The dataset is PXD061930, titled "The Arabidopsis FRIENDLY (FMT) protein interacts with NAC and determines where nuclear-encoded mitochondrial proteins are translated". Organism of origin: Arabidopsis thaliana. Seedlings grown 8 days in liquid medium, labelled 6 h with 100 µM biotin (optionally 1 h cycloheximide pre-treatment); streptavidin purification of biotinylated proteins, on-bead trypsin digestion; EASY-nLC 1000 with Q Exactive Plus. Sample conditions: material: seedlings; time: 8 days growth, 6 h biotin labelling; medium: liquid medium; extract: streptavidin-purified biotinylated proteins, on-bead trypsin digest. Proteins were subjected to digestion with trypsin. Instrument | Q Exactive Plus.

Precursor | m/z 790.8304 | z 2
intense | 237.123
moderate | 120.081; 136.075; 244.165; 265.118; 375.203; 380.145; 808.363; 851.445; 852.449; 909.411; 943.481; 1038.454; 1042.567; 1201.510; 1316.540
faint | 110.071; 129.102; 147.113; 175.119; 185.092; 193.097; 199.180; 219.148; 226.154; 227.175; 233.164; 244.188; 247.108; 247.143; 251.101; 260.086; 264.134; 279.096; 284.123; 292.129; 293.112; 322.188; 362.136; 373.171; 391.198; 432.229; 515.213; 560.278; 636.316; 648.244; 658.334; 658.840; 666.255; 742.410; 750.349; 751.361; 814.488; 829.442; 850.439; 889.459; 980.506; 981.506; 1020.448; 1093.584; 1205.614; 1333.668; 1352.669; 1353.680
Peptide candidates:
* TYDYETGN(deam)GFGMPK	95%
PTMs: deamidation on N8
Molecular formula: C70H97N15O25S
Precursor mass error: -2.4 ppm
Backbone bonds with an ion: 10 of 13
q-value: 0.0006
Order not fixed by the main ion series: T1-Y2, G7-N8, G9-F10
Peaks accounted for:
147.113,y1
244.165,y2
375.203,y3
432.229,y4
636.316,y6
808.363,y8
909.411,y9
1038.454,y10
1201.510,y11
1316.540,y12
265.118,b2
380.145,b3
129.102,y1-H2O
226.154,y2-H2O
1020.448,y10-H2O
247.108,b2-H2O
362.136,b3-H2O
237.123,a2
251.101,int YD-CO
279.096,int YD
293.112,int YE
120.081,F immonium
136.075,Y immonium